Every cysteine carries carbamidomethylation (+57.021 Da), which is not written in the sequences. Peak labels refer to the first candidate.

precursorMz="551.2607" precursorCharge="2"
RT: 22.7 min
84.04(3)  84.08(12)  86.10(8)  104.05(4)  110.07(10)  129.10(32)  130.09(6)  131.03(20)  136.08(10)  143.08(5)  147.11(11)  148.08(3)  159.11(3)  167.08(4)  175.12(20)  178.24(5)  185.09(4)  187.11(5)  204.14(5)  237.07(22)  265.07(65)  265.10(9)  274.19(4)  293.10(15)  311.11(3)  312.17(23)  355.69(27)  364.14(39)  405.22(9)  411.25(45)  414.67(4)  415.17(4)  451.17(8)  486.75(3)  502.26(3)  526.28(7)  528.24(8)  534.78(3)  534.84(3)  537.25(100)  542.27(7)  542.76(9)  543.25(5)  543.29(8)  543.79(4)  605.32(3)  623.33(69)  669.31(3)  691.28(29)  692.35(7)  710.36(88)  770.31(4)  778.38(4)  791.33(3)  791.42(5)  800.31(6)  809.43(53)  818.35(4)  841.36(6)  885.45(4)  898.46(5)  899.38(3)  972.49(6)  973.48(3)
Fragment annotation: nothing assigned
Assignment: no reliable match

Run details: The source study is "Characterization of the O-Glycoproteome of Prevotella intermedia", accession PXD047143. The biological source of the sample is Prevotella intermedia ATCC 25611 = DSM 20706. Conditions of this sample: strain: ATCC 25611. enzyme=trypsin. Measurements were performed with Orbitrap Fusion Lumos as the instrument.